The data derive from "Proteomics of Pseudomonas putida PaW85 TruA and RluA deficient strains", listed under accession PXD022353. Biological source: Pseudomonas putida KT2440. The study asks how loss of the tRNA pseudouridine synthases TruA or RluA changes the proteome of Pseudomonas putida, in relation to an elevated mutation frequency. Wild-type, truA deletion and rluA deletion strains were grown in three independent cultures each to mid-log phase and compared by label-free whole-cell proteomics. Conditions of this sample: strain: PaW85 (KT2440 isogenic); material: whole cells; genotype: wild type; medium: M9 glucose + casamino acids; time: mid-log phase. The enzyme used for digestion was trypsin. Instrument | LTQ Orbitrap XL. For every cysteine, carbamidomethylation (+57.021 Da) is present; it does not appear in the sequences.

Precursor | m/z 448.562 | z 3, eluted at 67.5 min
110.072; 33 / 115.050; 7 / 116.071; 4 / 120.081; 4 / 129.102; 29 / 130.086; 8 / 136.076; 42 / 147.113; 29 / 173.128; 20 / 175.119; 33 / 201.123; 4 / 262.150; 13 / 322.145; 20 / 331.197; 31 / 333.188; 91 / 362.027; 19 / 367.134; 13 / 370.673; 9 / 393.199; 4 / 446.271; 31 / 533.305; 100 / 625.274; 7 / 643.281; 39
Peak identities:
  175.119 y1
  262.150 y2
  333.188 y3
  446.271 y4
  533.305 y5
  643.281 b5
  322.145 b5++
  370.673 b6++
  625.274 b5-H2O
  173.128 internal SL-CO
  201.123 internal SL
  367.134 internal HND
  110.072 imm H
  136.076 imm Y
Putative peptide: YLHNDPASLASR
Posterior probability: 0.99
Next best: none
Elemental formula: C58H90N18O19; Cleavages seen: 7 of 11; Source protein: 8-amino-7-oxononanoate synthase (bioF, Q88QX1); Species: Pseudomonas putida; Observed mass: 1342.664 Da; Stretches of unproven order: Y1-D5